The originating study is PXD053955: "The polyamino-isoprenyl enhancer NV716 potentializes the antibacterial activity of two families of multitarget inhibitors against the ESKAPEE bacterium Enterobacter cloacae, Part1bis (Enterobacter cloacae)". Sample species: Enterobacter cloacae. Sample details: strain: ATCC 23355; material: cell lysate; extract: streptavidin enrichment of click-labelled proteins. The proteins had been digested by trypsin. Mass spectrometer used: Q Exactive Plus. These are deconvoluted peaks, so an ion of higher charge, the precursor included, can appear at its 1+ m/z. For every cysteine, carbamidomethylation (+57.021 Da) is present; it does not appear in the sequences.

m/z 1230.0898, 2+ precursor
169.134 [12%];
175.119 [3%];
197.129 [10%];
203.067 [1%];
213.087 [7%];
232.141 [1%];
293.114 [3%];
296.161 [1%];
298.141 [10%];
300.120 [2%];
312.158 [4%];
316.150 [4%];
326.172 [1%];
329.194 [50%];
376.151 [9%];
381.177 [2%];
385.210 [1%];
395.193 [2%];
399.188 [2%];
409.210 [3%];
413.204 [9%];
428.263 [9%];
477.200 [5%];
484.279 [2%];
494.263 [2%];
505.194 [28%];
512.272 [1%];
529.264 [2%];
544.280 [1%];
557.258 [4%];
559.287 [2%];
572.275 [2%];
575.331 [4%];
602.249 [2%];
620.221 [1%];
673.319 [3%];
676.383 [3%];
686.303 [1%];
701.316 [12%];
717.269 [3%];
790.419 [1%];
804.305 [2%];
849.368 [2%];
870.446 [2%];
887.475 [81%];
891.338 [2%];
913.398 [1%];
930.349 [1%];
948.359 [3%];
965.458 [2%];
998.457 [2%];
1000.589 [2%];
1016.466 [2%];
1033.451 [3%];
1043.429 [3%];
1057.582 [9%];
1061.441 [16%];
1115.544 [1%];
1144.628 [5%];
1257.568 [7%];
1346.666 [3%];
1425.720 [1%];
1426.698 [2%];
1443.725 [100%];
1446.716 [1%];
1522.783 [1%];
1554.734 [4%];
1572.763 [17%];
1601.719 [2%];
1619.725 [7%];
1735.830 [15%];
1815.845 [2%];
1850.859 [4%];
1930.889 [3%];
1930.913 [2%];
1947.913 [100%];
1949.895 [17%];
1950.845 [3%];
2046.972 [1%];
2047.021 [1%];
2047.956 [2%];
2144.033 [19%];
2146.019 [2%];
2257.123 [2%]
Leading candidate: DSIPVPDYEPDSSGIPNTFVPGR
P(correct): 99%
Modified residues: none | Elemental formula: C109H163N27O38 | Calculated monoisotopic mass: 2458.1652 Da | Backbone bonds with an ion: 18 of 22 | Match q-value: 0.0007 | From protein: 7-cyano-7-deazaguanine synthase (queC, A0A7H8UK05) | Protein's organism: Enterobacter cloacae | Measured neutral mass: 2458.165 Da
Annotated peaks: 1443.725 -> y14, 1947.913 -> y18, 887.475 -> y8, 329.194 -> y3, 505.194 -> int PDYE, 2144.033 -> y20, 1572.763 -> y15, 1735.830 -> y16, 169.134 -> int PV-CO, 701.316 -> int PVPDYE, 197.129 -> int PV, 298.141 -> b3-H2O, 428.263 -> y4, 413.204 -> b4, 1057.582 -> y10, 376.151 -> int PDY, 213.087 -> int PD, 316.150 -> b3, 557.258 -> int PDSSGI, 1850.859 -> y17, 575.331 -> y5, 312.158 -> int VPD, 175.119 -> y1, 717.269 -> int PDYEPD, 1930.889 -> y18-NH3, 409.210 -> int PVPD, 1346.666 -> y13, 293.114 -> int YE, 676.383 -> y6, 2257.123 -> y21, 395.193 -> b4-H2O, 1016.466 -> b9, 602.249 -> int PDYEP, 572.275 -> int PVPDY, 494.263 -> b5-H2O, 870.446 -> y8-NH3, 998.457 -> b9-H2O, 484.279 -> a5, 559.287 -> int PNTFV, 1426.698 -> y14-NH3, 965.458 -> y18-H2O(2+), 300.120 -> int PDS, 512.272 -> b5, 203.067 -> b2, 232.141 -> y2, 385.210 -> a4, 1425.720 -> y14-H2O, 790.419 -> y7, 2046.972 -> y19